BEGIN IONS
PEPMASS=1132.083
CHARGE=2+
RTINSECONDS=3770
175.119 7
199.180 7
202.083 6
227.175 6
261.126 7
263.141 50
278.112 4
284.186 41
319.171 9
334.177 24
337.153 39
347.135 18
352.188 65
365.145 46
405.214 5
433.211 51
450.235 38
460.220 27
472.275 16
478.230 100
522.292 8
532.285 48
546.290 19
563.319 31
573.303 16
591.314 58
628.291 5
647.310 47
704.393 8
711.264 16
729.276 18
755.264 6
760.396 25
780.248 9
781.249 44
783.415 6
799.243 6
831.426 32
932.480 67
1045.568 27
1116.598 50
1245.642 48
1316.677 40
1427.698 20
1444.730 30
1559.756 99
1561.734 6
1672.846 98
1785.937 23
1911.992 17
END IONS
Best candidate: SGGYLIIDQAEALTAIDVNSGR 0.99
Elemental formula: C97H159N27O35 | Calculated monoisotopic mass: 2262.1492 Da | Share of listed intensity explained: 77% | Taxon: Myxococcus xanthus | Precursor neutral mass: 2262.151 Da
Annotation:
- 478.230: b5
- 1559.756: y15
- 1672.846: y16
- 932.480: y9
- 591.314: b6
- 433.211: y4
- 1116.598: y11
- 1245.642: y12
- 532.285: y5
- 647.310: y6
- 365.145: b4
- 1316.677: y13
- 337.153: a4
- 450.235: a5
- 831.426: y8
- 563.319: a6
- 1444.730: y14
- 460.220: b5-18
- 1045.568: y10
- 760.396: y7
- 334.177: GYL internal
- 1785.937: y17
- 1427.698: y14-17
- 347.135: b4-18
- 573.303: b6-18
- 319.171: y3
- 704.393: b7
- 199.180: LI-28 internal
- 175.119: y1
- 202.083: b3
- 227.175: LI internal
- 278.112: GGY internal

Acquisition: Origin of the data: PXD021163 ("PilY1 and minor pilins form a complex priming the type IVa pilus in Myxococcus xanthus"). Source species: Myxococcus xanthus DK 1622. Sample details: strain: DK1622 derivative. The digesting enzyme was trypsin. Note that the instrument was Q Exactive.